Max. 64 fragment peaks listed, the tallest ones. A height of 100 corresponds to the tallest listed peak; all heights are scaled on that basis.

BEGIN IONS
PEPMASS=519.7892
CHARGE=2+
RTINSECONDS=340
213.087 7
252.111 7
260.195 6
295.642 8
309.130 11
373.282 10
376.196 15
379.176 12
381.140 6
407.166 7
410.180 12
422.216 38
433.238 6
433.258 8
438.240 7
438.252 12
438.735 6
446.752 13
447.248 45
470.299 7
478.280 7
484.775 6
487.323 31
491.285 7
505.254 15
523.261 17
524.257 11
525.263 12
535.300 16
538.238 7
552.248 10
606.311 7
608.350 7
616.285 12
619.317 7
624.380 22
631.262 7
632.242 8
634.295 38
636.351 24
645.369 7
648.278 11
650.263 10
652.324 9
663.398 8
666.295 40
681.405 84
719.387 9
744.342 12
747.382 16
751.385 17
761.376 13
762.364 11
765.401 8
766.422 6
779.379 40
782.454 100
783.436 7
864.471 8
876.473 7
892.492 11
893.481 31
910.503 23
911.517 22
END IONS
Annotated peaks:
y2: 260.195
y3: 373.282
y4: 487.323
y5: 624.380
y6: 681.405
y7: 782.454
y8: 910.503
y9^2: 491.285
b6: 552.248
b7: 666.295
b8: 779.379
y4-NH3: 470.299
y8-H2O: 892.492
y8-NH3: 893.481
y8-H2O^2: 446.752
y8-NH3^2: 447.248
b7-H2O: 648.278
b8-H2O: 761.376
b8-NH3: 762.364
a6: 524.257
a8: 751.385
int. GHN: 309.130
int. TGHN: 410.180
int. GHNL: 422.216
int. HNLL: 478.280
ID: GAQTGHNLLK (confident)
Chemical formula: C44H75N15O14
Calculated monoisotopic mass: 1037.5618 Da
Error: +2.0 ppm
Intensity explained: 60%

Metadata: Sample organism: Adineta vaga. The sample: material: whole animal soluble protein extract. Proteins were subjected to digestion with trypsin. Mass spectrometer: timsTOF Pro.